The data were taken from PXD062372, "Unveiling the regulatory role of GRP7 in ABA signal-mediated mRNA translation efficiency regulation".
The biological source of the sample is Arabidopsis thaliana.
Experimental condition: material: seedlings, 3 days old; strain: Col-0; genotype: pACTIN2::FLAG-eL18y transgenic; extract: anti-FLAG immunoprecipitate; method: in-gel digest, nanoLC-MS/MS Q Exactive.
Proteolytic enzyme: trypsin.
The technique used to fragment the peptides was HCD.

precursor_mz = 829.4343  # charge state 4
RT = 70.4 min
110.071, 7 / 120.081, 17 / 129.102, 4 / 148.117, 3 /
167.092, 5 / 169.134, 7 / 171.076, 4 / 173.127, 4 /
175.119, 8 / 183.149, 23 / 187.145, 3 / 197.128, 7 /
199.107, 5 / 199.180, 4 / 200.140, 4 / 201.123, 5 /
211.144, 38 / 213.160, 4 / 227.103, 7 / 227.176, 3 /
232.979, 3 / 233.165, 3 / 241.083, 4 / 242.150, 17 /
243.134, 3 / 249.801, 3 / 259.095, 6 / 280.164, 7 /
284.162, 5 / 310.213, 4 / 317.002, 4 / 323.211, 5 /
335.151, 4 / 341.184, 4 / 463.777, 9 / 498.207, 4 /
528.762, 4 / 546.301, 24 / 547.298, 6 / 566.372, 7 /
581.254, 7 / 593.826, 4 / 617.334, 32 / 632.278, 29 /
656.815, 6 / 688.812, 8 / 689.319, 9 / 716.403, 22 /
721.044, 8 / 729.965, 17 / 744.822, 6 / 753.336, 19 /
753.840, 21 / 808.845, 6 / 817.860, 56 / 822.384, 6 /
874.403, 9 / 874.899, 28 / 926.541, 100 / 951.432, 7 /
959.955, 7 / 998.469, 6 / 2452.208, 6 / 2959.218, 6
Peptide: GGM(ox)VHPHTSVEDLEELSTLLQVPLVAGTVNR - 0.90
Monoisotopic mass: 3313.6976 Da | Matched intensity: 69% | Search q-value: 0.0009 | Source protein: Eukaryotic translation initiation factor 6-2 (EIF6-2, Q9M060) | Position in protein: 158-188 | Species: Arabidopsis thaliana | Neutral mass: 3313.708 Da | Residues the ladder does not order: G1-H5, P6-D12, S17-V22, P23-L24, G27-N30
Peak labels:
m/z 110.071: immonium H
m/z 169.134: VP-CO internal
m/z 173.127: LS-CO internal
m/z 175.119: y1+
m/z 183.149: PL-CO internal
m/z 197.128: VP internal
m/z 199.180: LL-CO internal
m/z 201.123: LS internal
m/z 211.144: PL internal
m/z 213.160: LV internal
m/z 227.176: LL internal
m/z 241.083: EE-H2O internal
m/z 242.150: LQ internal
m/z 243.134: LE internal
m/z 259.095: EE internal
m/z 310.213: VPL internal
m/z 463.777: y9++
m/z 498.207: b5+
m/z 546.301: y5+
m/z 617.334: y6+
m/z 632.278: b12++
m/z 688.812: b13++
m/z 689.319: b13++ iso1
m/z 716.403: y7+
m/z 753.336: b14++
m/z 753.840: b14++ iso1
m/z 808.845: b15-H2O++
m/z 817.860: b15++
m/z 874.403: b16++
m/z 926.541: y9+